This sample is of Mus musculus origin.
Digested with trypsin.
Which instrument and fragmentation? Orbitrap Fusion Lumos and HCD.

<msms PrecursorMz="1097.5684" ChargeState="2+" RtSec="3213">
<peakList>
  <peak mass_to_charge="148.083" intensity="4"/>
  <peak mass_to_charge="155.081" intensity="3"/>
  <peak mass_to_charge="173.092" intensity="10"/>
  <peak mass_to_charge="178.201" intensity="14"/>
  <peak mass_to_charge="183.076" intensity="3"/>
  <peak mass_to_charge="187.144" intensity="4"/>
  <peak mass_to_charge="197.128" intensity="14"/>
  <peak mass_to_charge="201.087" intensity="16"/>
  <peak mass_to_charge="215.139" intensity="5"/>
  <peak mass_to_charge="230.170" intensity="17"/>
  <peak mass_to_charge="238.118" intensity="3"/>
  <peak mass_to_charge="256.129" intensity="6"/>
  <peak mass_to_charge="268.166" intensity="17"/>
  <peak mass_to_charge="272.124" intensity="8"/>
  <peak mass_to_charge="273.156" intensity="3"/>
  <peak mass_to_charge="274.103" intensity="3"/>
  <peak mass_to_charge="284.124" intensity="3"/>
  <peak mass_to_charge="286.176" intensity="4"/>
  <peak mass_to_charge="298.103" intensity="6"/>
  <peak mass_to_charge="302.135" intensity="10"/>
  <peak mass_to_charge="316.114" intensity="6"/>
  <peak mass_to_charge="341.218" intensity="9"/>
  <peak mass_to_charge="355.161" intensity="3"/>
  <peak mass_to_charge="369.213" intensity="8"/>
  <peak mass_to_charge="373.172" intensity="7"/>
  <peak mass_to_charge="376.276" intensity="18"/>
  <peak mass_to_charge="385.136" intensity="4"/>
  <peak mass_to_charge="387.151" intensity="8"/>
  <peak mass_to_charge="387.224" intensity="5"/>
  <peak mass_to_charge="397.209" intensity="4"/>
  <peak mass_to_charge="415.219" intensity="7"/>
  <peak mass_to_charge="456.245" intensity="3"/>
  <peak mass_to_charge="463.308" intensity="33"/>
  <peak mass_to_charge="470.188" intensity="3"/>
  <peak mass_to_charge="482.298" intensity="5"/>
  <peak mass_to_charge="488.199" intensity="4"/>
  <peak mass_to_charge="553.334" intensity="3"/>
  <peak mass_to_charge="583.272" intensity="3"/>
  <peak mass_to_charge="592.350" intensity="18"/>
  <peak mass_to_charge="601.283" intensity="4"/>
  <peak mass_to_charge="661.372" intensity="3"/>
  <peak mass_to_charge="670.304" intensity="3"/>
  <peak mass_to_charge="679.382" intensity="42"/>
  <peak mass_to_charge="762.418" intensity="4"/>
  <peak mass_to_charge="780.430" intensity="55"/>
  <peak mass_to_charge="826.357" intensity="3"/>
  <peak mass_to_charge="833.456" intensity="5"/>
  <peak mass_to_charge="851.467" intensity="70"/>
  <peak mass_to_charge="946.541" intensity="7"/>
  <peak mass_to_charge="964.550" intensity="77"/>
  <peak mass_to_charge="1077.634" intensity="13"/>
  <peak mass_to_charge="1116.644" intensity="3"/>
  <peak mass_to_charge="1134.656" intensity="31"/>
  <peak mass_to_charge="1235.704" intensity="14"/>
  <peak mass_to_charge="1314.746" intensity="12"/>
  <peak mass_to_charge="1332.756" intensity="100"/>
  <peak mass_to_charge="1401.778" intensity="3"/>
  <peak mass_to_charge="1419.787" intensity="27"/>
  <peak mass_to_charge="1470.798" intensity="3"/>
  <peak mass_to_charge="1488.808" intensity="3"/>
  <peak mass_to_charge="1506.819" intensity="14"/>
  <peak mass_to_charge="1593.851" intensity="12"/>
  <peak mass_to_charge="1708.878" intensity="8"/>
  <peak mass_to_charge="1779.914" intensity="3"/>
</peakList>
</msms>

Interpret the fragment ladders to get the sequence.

Precursor (2+) at m/z 1097.5684: neutral mass 2193.122 Da.

The y series is read from the C-terminus and starts from water plus a proton (19.018):
y1 376.276: +357.258 = K(+229.16)
y2 463.308: +87.032 = S
y3 592.350: +129.042 = E
y4 679.382: +87.032 = S
y5 780.430: +101.048 = T
y6 851.467: +71.037 = A
y7 964.550: +113.083 = L/I
y8 1077.634: +113.084 = L/I
y9 1134.656: +57.022 = G
y10 1235.704: +101.048 = T
y11 1332.756: +97.052 = P
y12 1419.787: +87.031 = S
y13 1506.819: +87.032 = S
y14 1593.851: +87.032 = S
y15 1708.878: +115.027 = D
y16 1779.914: +71.036 = A
Intact peptide (MH+) less the final y ion: 414.22 = a gap, not read here

We read the b series from the N-terminus, starting from a proton (1.007):
b2 215.139: +214.132 = a gap (could be L/I + T, in either order)
b3 286.176: +71.037 = A
b4 415.219: +129.043 = E
b ion 601.283: +186.064 = a gap (could be W, or A + D, or E + G, in either order)

Putting the steps together: <gap 214.132>AEADSSSPTGLLATSESK(tmt). This is not a full sequence. I and L are not distinguished.

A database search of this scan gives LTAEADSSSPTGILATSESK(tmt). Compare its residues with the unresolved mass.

214.132 = LT (calculated 214.132)
Calculated mass 2193.122 Da; observed 2193.122 Da.

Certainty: very strong, 99%
Fragment assignments:
- 376.276: y1
- 463.308: y2
- 592.350: y3
- 679.382: y4
- 780.430: y5
- 851.467: y6
- 964.550: y7
- 1077.634: y8
- 1134.656: y9
- 1235.704: y10
- 1332.756: y11
- 1419.787: y12
- 1506.819: y13
- 1593.851: y14
- 1708.878: y15
- 1779.914: y16
- 215.139: b2
- 286.176: b3
- 415.219: b4
- 601.283: b6
- 661.372: y4-H2O
- 762.418: y5-H2O
- 833.456: y6-H2O
- 946.541: y7-H2O
- 1116.644: y9-H2O
- 1314.746: y11-H2O
- 1401.778: y12-H2O
- 1488.808: y13-H2O
- 197.128: b2-H2O
- 268.166: b3-H2O
- 397.209: b4-H2O
- 583.272: b6-H2O
- 670.304: b7-H2O
- 187.144: a2
- 387.224: a4
- 155.081: int. TA-H2O
- 173.092: int. TA
- 183.076: int. AE-H2O
- 201.087: int. AE
- 238.118: int. PTG-H2O
- 256.129: int. PTG
- 272.124: int. AEA
- 274.103: int. ADS
- 284.124: int. TAE-H2O
- 298.103: int. EAD-H2O
- 302.135: int. TAE
- 316.114: int. EAD
- 369.213: int. PTGI
- 373.172: int. TAEA
- 387.151: int. AEAD
- 482.298: int. PTGIL
- 553.334: int. PTGILA
- 230.170: whole tag